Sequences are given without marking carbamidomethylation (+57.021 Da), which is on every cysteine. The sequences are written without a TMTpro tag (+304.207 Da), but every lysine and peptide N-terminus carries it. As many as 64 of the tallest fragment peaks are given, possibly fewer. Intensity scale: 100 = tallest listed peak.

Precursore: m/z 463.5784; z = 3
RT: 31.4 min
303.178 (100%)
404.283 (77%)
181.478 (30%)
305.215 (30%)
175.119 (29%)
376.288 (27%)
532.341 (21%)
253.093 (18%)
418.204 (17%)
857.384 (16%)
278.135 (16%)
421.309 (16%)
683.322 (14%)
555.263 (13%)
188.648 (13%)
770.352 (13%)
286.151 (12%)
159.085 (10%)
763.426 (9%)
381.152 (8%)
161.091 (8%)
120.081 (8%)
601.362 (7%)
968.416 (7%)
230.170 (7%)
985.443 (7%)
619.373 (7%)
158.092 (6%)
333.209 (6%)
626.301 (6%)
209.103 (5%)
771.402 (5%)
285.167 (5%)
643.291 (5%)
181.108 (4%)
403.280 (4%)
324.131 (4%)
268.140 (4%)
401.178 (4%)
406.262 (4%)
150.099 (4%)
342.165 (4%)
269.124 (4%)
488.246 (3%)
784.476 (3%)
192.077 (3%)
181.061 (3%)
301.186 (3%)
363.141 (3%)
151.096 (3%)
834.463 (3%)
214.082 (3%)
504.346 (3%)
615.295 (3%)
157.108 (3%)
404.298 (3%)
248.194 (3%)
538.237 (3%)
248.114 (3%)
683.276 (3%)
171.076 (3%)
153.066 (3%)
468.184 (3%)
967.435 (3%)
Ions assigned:
- 175.119: y_1
- 303.178: y_2
- 418.204: y_3
- 555.263: y_4
- 278.135: y_4^2
- 626.301: y_5
- 683.322: y_6
- 342.165: y_6^2
- 770.352: y_7
- 857.384: y_8
- 985.443: y_9
- 404.283: b_1
- 532.341: b_2
- 619.373: b_3
- 763.426: b_5
- 834.463: b_6
- 157.108: y_1-H2O
- 158.092: y_1-NH3
- 285.167: y_2-H2O
- 286.151: y_2-NH3
- 401.178: y_3-NH3
- 538.237: y_4-NH3
- 967.435: y_9-H2O
- 968.416: y_9-NH3
- 601.362: b_3-H2O
- 376.288: a_1
- 504.346: a_2
- 181.108: int AH-CO
- 209.103: int AH
- 253.093: int HD
- 324.131: int AHD
- 381.152: int HDQ
- 305.215: intact tag
Sequences that fit:
* VQSSGAHDQR - high
Backbone bonds with an ion: 9 of 9; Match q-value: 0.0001; Neutral mass: 1387.713 Da; Residues the ladder does not order: none

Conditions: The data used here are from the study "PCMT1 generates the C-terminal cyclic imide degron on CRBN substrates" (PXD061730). The study's record names Homo sapiens and Mus musculus. Sample details: run type: fraction series; material: hippocampus; tmt channels: wild type and Crbn knockout mice (4 each); fraction: 14. The proteins were cleaved with trypsin. MS2 spectra: HCD, acquired on Orbitrap Eclipse.